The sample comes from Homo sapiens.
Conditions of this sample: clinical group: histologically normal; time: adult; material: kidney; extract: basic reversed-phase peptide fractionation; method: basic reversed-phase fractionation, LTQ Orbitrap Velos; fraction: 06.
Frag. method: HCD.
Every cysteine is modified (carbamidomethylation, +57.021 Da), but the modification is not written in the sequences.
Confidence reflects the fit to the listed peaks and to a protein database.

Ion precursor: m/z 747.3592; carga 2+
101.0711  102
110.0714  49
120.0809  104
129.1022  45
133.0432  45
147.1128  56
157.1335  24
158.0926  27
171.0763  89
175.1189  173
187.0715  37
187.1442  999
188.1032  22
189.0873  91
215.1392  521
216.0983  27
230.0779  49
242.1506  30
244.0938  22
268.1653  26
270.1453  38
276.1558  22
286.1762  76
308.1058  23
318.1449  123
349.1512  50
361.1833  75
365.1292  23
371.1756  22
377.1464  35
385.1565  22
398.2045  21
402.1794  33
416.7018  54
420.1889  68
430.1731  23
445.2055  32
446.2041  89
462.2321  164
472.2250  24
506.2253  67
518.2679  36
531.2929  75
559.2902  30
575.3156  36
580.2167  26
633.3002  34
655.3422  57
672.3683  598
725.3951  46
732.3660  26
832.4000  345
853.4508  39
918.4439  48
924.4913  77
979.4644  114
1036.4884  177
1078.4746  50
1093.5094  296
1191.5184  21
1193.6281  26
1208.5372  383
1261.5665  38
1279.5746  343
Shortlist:
* TLAN[Deamidated]GGFCPITGER, probability 99%
Mods: deamidation on N4 | From protein: Glutaminase kidney isoform, mitochondrial (GLS, O94925) | Order not fixed by the main ion series: T1-L2, G12-E13
Fragment assignments: [(120.0809, "imm(F)"), (133.0432, "imm(C(cam))"), (158.0926, "y1-NH3"), (175.1189, "y1"), (187.0715, "internal-AN[Deamidated]"), (187.1442, "a2"), (215.1392, "b2"), (230.0779, "internal-N[Deamidated]GG"), (244.0938, "internal-AN[Deamidated]G"), (268.1653, "b3-H2O"), (286.1762, "b3"), (308.1058, "internal-FC"), (361.1833, "y3"), (365.1292, "internal-GFC"), (371.1756, "internal-CPI"), (377.1464, "internal-N[Deamidated]GGF"), (416.7018, "y7 2+"), (445.2055, "y4-NH3"), (462.2321, "y4"), (472.2250, "internal-CPIT"), (575.3156, "y5"), (655.3422, "y6-NH3"), (672.3683, "y6"), (832.4000, "y7"), (979.4644, "y8"), (1036.4884, "y9"), (1093.5094, "y10"), (1191.5184, "y11-NH3"), (1208.5372, "y11"), (1261.5665, "y12-H2O"), (1279.5746, "y12")]
Looks chimeric with: SSQLCWVDAGTNR, 2+, precursor 747.35. Ions: y5 518.2679, y6 633.3002, y7 732.3660, y8 918.4439, y9 1078.4746